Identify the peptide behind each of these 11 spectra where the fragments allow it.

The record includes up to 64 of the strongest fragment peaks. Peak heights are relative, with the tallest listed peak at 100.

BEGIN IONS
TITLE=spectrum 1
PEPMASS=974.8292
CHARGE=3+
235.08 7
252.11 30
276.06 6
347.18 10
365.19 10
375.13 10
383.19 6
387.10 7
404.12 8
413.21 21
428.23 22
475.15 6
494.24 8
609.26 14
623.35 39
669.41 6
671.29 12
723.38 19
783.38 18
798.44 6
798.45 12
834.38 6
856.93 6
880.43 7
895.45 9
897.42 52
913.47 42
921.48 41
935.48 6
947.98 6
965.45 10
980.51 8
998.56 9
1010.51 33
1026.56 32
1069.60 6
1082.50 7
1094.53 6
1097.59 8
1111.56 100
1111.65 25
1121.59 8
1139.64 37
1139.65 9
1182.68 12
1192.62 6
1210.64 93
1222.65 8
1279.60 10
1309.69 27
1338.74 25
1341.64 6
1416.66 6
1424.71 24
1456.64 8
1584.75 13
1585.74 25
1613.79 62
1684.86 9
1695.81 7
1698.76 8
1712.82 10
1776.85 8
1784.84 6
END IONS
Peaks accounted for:
- y3, 413.21
- y5, 623.35
- y6, 783.38
- y7, 897.42
- y8, 1010.51
- y9, 1111.56
- y11, 1309.69
- y12, 1424.71
- y13, 1584.75
- y14, 1712.82
- b3, 428.23
- b6, 798.44
- b7, 913.47
- b8, 1026.56
- b9, 1139.64
- b11, 1338.74
- b13, 1613.79
- b14 2+, 856.93
- y6-H2O 2+, 383.19
- y9-NH3, 1094.53
- y10-H2O, 1192.62
- b16-H2O 2+, 947.98
- a8, 998.56
- a9, 1111.65
- int(C(+57.02)D), 276.06
- int(C(+57.02)DV), 375.13
- int(QC(+57.02)D), 404.12
What it could be: {"(+57.02)-RVDKLEDLLAQC(+57.02)DVVTINC(+57.02)PLHEK": "50%", "RVD(+57.02)KLEDLLAQC(+57.02)DVVTINC(+57.02)PLHEK": "10%"}
Localization is not certain.
Measured neutral mass: 2921.466 Da

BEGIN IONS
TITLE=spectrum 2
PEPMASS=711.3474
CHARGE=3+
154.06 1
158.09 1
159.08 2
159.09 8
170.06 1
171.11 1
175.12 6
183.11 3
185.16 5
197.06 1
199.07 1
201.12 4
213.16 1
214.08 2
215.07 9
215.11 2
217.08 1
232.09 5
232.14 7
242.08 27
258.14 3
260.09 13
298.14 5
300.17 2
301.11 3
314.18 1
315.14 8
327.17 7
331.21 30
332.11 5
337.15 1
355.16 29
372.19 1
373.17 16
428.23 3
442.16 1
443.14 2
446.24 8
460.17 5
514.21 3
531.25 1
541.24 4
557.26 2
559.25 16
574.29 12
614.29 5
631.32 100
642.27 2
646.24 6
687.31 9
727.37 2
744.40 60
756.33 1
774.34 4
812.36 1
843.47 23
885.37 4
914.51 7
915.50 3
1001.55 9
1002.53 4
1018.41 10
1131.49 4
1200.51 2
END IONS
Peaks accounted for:
- y1, 175.12
- y2, 232.14
- y3, 331.21
- y4, 446.24
- y5, 574.29
- y6, 631.32
- y7, 744.40
- y8, 843.47
- y9, 914.51
- y10, 1001.55
- b2, 260.09
- b3, 373.17
- b4, 559.25
- b5, 687.31
- b6, 774.34
- b8, 1018.41
- b9, 1131.49
- y1-NH3, 158.09
- y2-NH3, 215.11
- y3-NH3, 314.18
- y4-H2O, 428.23
- y5-NH3, 557.26
- y6-NH3, 614.29
- y7-NH3, 727.37
- b2-H2O, 242.08
- b3-H2O, 355.16
- b4-H2O, 541.24
- b6-H2O, 756.33
- b7-H2O, 885.37
- b10-H2O, 1200.51
- a2, 232.09
- a4, 531.25
- int(SA), 159.08
- int(AV), 171.11
- int(SL-H2O), 183.11
- int(VI-CO), 185.16
- int(SE-H2O), 199.07
- int(SL), 201.12
- int(VI), 213.16
- int(SE), 217.08
- int(SAV), 258.14
- int(LW), 300.17
- int(GQD), 301.11
- int(WQ), 315.14
- int(SED), 332.11
- int(QSED), 460.17
- immonium W, 159.09
What it could be: {"(+57.02)-DSLWQSEDLSAVIGQDVGR": "70%"}
Measured neutral mass: 2131.020 Da

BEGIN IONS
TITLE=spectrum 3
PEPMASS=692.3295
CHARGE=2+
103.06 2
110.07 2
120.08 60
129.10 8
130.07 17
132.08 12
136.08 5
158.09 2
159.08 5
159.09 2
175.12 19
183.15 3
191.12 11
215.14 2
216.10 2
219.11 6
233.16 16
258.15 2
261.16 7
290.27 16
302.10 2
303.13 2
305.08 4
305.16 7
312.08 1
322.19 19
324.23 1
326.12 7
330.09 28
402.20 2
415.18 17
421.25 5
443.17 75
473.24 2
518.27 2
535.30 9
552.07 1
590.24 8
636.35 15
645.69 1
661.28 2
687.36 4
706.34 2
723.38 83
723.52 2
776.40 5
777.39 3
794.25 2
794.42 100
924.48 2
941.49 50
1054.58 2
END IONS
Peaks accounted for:
- y1, 175.12
- y2, 322.19
- y3, 421.25
- y4, 535.30
- y5, 636.35
- y6, 723.38
- y7, 794.42
- y8, 941.49
- y9, 1054.58
- b2, 330.09
- b3, 443.17
- b4, 590.24
- b5, 661.28
- y1-NH3, 158.09
- y2-NH3, 305.16
- y4-NH3, 518.27
- y7-H2O, 776.40
- y7-NH3, 777.39
- b2-H2O, 312.08
- a2, 302.10
- a3, 415.18
- int(AS), 159.08
- int(FA-CO), 191.12
- int(TN), 216.10
- int(FA), 219.11
- int(LF-CO), 233.16
- int(LF), 261.16
- int(STN), 303.13
- int(STNV), 402.20
- immonium F, 120.08
- immonium W, 159.09
What it could be: {"C(+39.99)WLFASTNVFR": "75%"}
Measured neutral mass: 1382.644 Da

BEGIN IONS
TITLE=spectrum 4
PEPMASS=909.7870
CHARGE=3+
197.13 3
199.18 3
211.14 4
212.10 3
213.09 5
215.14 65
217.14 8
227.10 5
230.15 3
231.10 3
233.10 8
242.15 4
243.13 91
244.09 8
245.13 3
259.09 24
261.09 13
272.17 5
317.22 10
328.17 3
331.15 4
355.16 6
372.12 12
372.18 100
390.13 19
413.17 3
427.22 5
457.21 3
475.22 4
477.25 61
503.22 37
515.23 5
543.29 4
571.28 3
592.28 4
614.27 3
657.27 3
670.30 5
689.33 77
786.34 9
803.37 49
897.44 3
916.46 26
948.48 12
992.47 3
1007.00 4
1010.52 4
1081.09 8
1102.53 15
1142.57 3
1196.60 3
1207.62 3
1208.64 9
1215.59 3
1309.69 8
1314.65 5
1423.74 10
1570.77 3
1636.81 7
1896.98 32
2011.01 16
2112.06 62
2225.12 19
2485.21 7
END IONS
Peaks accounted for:
- y3, 317.22
- y4, 477.25
- y5, 592.28
- y6, 689.33
- y7, 803.37
- y8, 916.46
- y9, 1102.53
- y16 2+, 948.48
- y17, 2011.01
- y18, 2112.06
- y19, 2225.12
- y21, 2485.21
- b2, 243.13
- b3, 372.18
- b4, 503.22
- y7-NH3, 786.34
- b10-NH3 2+, 571.28
- b15-H2O 2+, 897.44
- a2, 215.14
- a4, 475.22
- int(NP), 212.10
- int(PD), 213.09
- int(MI-CO), 217.14
- int(PE), 227.10
- int(EE-CO), 231.10
- int(EM-CO), 233.10
- int(QL), 242.15
- int(MI), 245.13
- int(EE), 259.09
- int(EM), 261.09
- int(C(+57.02)GL), 331.15
- int(PEQ), 355.16
- int(EEM-H2O), 372.12
- int(EEM), 390.13
What it could be: {"IEEMITN(+0.98)GLRPEQLWINPDC(+57.02)GLK": "95%"}
Mods: deamidation on N7 and carbamidomethylation on C20; Calculated mass: 2726.3408 Da; Precursor mass error: -0.6 ppm; Explained intensity: 83%; Backbone bonds with an ion: 13 of 22; Protein match: 5-methyltetrahydropteroyltriglutamate--homocysteine S-methyltransferase (BJF96_g7492, A0A2J8FR33); Measured neutral mass: 2726.339 Da

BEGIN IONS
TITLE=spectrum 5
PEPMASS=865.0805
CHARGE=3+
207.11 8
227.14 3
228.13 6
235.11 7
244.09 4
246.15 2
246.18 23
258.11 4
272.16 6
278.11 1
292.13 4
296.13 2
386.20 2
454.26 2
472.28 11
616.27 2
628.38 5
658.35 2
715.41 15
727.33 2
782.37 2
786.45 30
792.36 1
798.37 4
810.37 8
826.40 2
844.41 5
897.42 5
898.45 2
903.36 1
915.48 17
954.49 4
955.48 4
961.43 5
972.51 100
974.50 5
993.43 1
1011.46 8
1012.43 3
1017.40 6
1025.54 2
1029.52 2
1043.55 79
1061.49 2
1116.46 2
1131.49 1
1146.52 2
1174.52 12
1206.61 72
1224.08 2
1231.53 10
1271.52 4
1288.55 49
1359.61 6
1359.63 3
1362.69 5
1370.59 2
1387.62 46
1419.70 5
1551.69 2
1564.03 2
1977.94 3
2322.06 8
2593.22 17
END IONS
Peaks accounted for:
- y2, 246.18
- y4, 472.28
- y5, 628.38
- y6, 715.41
- y7, 786.45
- y8, 915.48
- y9, 972.51
- y10, 1043.55
- y11, 1206.61
- y13, 1362.69
- y14, 1419.70
- y18, 1977.94
- y21, 2322.06
- b3, 272.16
- b4, 386.20
- b7, 810.37
- b9, 1011.46
- b10, 1174.52
- b11, 1231.53
- b11 2+, 616.27
- b12, 1288.55
- b13, 1387.62
- b20 2+, 1061.49
- b23 2+, 1224.08
- y4-H2O, 454.26
- y8-NH3, 898.45
- y9-H2O, 954.49
- y9-NH3, 955.48
- y10-H2O, 1025.54
- b7-H2O, 792.36
- b9-H2O, 993.43
- b12-NH3, 1271.52
- b13-NH3, 1370.59
- a7, 782.37
- a13, 1359.63
- parent, 2593.22
- int(YA-CO), 207.11
- int(IN), 228.13
- int(YA), 235.11
- int(NE), 244.09
- int(AGE), 258.11
- int(NY), 278.11
- int(YAG), 292.13
- int(TH(+57.02)), 296.13
What it could be: {"SAINETH(+57.02)SNYGGVYAGEASRPEVK": "85%"}
Mods: carbamidomethylation on H7; Calculated mass: 2592.2205 Da; Precursor mass error: -0.3 ppm; Explained intensity: 90%; Backbone bonds with an ion: 18 of 23; Protein match: Pyruvate decarboxylase (BJF96_g10023, A0A2J8D0J1); Measured neutral mass: 2592.220 Da

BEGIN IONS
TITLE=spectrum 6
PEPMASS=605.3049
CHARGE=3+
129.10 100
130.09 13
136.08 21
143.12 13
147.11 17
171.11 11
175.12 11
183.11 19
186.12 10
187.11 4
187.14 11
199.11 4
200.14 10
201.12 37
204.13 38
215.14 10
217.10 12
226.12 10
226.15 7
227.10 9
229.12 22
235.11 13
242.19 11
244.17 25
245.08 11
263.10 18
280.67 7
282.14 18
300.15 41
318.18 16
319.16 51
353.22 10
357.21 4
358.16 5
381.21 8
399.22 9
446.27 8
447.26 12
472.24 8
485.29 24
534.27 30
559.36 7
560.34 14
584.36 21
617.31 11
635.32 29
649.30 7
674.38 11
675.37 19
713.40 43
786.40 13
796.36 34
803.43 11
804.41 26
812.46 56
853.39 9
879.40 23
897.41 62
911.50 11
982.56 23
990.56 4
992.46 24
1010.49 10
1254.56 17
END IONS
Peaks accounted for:
- y1, 147.11
- y2, 204.13
- y3, 319.16
- y4, 447.26
- y5, 560.34
- y5 2+, 280.67
- y6, 675.37
- y7, 804.41
- b2, 263.10
- b6, 796.36
- b7, 897.41
- b8, 1010.49
- b10, 1254.56
- y1-H2O, 129.10
- y1-NH3, 130.09
- y2-H2O, 186.12
- y2-NH3, 187.11
- y7-H2O, 786.40
- b7-H2O, 879.40
- a2, 235.11
- int(DLK), 357.21
- int(LED), 358.16
- int(DLKN(+0.98)), 472.24
- int(DVRY), 534.27
- immonium Y, 136.08
What it could be: {"FDVRYDTLEDLKN(+0.98)GK": "98%"}
Mods: deamidation on N13; Calculated mass: 1812.8894 Da; Precursor mass error: +1.9 ppm; Explained intensity: 47%; Backbone bonds with an ion: 10 of 14; Protein match: NmrA-like domain-containing protein (BJF96_g10301, A0AA44W7I1); Measured neutral mass: 1812.893 Da

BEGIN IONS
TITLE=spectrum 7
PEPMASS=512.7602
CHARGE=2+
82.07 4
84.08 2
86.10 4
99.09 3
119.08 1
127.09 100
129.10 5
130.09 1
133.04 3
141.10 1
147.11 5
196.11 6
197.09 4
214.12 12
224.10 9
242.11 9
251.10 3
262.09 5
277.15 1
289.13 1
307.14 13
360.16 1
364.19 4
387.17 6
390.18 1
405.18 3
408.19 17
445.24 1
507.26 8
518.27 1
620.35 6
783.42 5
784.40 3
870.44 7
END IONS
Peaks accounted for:
- y1, 147.11
- y2, 307.14
- y3, 408.19
- y4, 507.26
- y5, 620.35
- y6, 783.42
- y7, 870.44
- b2, 242.11
- b3, 405.18
- b4, 518.27
- y1-H2O, 129.10
- y1-NH3, 130.09
- y2-H2O, 289.13
- y3-H2O, 390.18
- b2-H2O, 224.10
- b3-H2O, 387.17
- a1, 127.09
- a2, 214.12
- int(SY), 251.10
- int(TC(+57.02)), 262.09
- int(YI), 277.15
- int(SYI), 364.19
- immonium K-NH3, 84.08
- immonium L/I, 86.10
- immonium C(cam), 133.04
What it could be: {"(+57.02)-PSYIVTC(+57.02)K": "85%"}
Mods: carbamidomethylation on the N-terminus and carbamidomethylation on C7; Calculated mass: 1023.5059 Da; Precursor mass error: -0.1 ppm; Explained intensity: 91%; Backbone bonds with an ion: 7 of 7; Measured neutral mass: 1023.506 Da

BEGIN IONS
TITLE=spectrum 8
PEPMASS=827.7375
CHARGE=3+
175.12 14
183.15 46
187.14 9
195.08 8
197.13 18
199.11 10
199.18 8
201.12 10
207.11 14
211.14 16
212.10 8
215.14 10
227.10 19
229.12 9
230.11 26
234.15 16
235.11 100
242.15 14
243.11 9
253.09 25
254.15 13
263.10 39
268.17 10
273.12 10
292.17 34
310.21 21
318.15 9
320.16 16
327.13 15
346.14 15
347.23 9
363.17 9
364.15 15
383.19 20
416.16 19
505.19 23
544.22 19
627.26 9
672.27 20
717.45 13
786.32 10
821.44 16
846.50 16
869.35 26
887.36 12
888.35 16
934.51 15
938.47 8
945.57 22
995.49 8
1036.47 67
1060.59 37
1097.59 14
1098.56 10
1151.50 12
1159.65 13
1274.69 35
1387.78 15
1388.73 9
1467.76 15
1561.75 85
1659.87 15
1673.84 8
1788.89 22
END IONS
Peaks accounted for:
- y3 2+, 187.14
- y6, 717.45
- y7, 846.50
- y8, 945.57
- y9, 1060.59
- y10, 1159.65
- y11, 1274.69
- y12, 1387.78
- y15, 1659.87
- y16, 1788.89
- y17 2+, 938.47
- y18 2+, 995.49
- b2, 263.10
- b3, 364.15
- y15-H2O 2+, 821.44
- b3-H2O, 346.14
- a2, 235.11
- int(SGQ), 273.12
What it could be: {"DFTQNSESGQLDVDVETKDLLK": "99%"}
Mods: none; Calculated mass: 2480.1918 Da; Precursor mass error: -0.5 ppm; Explained intensity: 33%; Backbone bonds with an ion: 14 of 21; Protein match: 40S ribosomal protein S17 (BJF96_g8573, A0A2J8BTM0); Measured neutral mass: 2480.191 Da; Specificity: one end was not made by the enzyme

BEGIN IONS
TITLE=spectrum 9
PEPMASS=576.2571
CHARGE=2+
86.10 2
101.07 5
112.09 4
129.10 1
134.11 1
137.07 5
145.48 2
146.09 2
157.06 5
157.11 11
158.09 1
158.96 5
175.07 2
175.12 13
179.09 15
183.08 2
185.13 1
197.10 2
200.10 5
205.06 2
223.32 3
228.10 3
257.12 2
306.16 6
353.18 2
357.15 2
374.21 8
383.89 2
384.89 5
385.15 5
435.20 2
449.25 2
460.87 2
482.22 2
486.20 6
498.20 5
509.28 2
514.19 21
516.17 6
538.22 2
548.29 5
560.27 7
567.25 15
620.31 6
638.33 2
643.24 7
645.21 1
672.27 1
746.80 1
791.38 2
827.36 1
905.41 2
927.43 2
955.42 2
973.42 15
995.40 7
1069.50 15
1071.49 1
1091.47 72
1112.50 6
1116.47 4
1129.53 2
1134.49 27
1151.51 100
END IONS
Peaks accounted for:
- y1, 175.12
- y2, 306.16
- y3, 435.20
- y4, 548.29
- y6, 791.38
- y7, 905.41
- b2, 175.07
- y1-H2O, 157.11
- y1-NH3, 158.09
- b2-H2O, 157.06
- b3-H2O, 228.10
- b8-H2O, 827.36
- parent-NH3 2+, 567.25
- immonium L/I, 86.10
- immonium R-NH3, 112.09
What it could be: {"SSANNELEMR as its M+1 isotope": "80%", "SSAN(+0.98)NELEMR": "10%"}
Either deamidation, or the instrument picked a heavier isotope.
Protein match: RFX-type winged-helix domain-containing protein (BJF96_g1402, A0A2J8E2X3); Measured neutral mass: 1150.500 Da (M+1 peak)

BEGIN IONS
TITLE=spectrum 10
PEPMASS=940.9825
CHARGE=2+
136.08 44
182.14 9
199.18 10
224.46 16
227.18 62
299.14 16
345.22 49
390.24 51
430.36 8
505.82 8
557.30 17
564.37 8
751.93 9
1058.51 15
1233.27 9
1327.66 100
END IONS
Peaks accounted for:
- y3, 345.22
- y5, 557.30
- y11, 1058.51
- y14, 1327.66
- b2, 227.18
- b3, 390.24
- a2, 199.18
- immonium Y, 136.08
What it could be: {"LLYYPATSASNAAPDAVR as its M+1 isotope": "90%"}
Mods: none; Calculated mass: 1878.9476 Da; Explained intensity: 81%; Backbone bonds with an ion: 6 of 17; Measured neutral mass: 1879.950 Da (M+1 peak)

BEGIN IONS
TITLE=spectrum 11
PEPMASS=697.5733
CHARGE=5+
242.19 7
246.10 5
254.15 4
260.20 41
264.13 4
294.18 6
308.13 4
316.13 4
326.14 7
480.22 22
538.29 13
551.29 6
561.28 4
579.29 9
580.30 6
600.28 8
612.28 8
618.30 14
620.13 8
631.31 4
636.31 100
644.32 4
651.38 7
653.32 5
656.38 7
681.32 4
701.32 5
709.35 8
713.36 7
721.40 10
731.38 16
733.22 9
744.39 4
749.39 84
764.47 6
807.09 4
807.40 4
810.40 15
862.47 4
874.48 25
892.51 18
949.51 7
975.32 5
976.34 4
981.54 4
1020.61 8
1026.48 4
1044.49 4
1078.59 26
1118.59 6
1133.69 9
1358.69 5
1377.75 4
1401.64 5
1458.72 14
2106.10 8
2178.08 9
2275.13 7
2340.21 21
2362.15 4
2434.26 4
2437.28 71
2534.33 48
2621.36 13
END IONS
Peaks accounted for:
- y2, 260.20
- y4, 538.29
- y7, 892.51
- y8, 1020.61
- y9, 1133.69
- y19, 2340.21
- y20, 2437.28
- y21, 2534.33
- y22, 2621.36
- b3, 326.14
- b5, 480.22
- b6, 579.29
- b7, 636.31
- b8, 749.39
- b9, 862.47
- b10, 949.51
- b20, 2106.10
- y2-H2O, 242.19
- b3-H2O, 308.13
- b6-H2O, 561.28
- b7-H2O, 618.30
- b8-H2O, 731.38
- a6, 551.29
- a8, 721.40
- int(PGV), 254.15
What it could be: {"HSTPGVGLISPPPHHDIYSIEDLKQLIYDLK as its M+1 isotope": "99%"}
Mods: none; Calculated mass: 3481.8246 Da; Explained intensity: 66%; Backbone bonds with an ion: 15 of 30; Measured neutral mass: 3482.830 Da (M+1 peak)

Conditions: The biological source of the sample is Verticillium dahliae JR2. The protease here was trypsin. Instrument | Q Exactive HF. The software merged each recognised isotope cluster into one peak at charge 1.